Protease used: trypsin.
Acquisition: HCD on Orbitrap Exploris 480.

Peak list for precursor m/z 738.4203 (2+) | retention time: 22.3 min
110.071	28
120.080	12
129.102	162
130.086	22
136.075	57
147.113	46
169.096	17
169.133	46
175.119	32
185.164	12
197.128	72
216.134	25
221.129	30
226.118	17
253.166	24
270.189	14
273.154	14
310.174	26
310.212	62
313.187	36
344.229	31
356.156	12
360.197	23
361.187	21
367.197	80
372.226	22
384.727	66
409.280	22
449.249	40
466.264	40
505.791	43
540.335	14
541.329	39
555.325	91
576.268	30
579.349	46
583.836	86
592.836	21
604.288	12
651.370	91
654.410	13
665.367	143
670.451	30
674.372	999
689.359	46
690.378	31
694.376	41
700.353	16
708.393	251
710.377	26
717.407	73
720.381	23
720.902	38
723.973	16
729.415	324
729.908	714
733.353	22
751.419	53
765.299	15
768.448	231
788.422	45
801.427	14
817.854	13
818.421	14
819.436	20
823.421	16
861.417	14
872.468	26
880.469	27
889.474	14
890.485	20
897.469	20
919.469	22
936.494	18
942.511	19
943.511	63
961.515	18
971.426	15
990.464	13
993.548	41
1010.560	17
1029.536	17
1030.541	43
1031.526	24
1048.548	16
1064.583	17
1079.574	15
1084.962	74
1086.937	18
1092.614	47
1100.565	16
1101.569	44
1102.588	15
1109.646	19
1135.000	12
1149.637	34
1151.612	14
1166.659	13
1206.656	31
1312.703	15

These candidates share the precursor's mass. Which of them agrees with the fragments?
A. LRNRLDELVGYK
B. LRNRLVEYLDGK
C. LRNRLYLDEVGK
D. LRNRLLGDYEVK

A, which is LRNRLDELVGYK.

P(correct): 99%
Peak labels:
| m/z | ion |
|---|---|
| 129.102 | y1-H2O |
| 130.086 | y1-NH3 |
| 136.075 | imm Y |
| 147.113 | y1 |
| 253.166 | b2-NH3 |
| 270.189 | b2 |
| 310.174 | y2 |
| 367.197 | y3 |
| 384.727 | b6²⁺ |
| 449.249 | b7²⁺ |
| 466.264 | y4 |
| 505.791 | b8²⁺ |
| 540.335 | b4 |
| 555.325 | b9²⁺ |
| 579.349 | y5 |
| 583.836 | b10²⁺ |
| 665.367 | b11²⁺ |
| 690.378 | y6-H2O |
| 708.393 | y6 |
| 729.415 | parent-H2O²⁺ |
| 729.908 | parent-NH3²⁺ |
| 751.419 | b6-NH3 |
| 768.448 | b6 |
| 823.421 | y7 |
| 880.469 | b7-NH3 |
| 919.469 | y8-NH3 |
| 936.494 | y8 |
| 993.548 | b8-NH3 |
| 1010.560 | b8 |
| 1092.614 | y9 |
| 1109.646 | b9 |
| 1149.637 | b10-NH3 |
| 1166.659 | b10 |
| 1206.656 | y10 |
| 1312.703 | b11-NH3 |